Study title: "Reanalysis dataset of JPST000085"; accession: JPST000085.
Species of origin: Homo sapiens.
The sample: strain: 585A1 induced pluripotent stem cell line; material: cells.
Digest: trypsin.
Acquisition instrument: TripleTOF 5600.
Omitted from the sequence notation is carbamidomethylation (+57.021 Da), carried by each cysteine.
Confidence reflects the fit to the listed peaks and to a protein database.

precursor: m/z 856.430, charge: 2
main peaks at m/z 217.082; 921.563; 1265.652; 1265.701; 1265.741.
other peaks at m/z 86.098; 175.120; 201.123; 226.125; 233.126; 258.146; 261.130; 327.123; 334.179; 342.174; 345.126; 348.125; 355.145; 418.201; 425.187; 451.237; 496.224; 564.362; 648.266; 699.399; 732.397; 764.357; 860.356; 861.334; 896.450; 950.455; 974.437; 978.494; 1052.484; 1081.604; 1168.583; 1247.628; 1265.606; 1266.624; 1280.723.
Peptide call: SEMVPSCPFIYIIR - 0.90
Mods: only the fixed ones
Molecular formula: C78H122N18O21S2
Calculated monoisotopic mass: 1710.8473 Da
Matched intensity: 36%
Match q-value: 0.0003
Species: Homo sapiens
Observed mass: 1710.845 Da
Order not fixed by the main ion series: S1-E2, P5-S6, P8-I10, Y11-I13
Peaks accounted for: 175.120 (y1) | 564.362 (y4) | 921.563 (y7) | 1081.604 (y8) | 1265.652 (y10) | 217.082 (b2) | 348.125 (b3) | 345.126 (int(PSC)) | 86.098 (immonium L/I)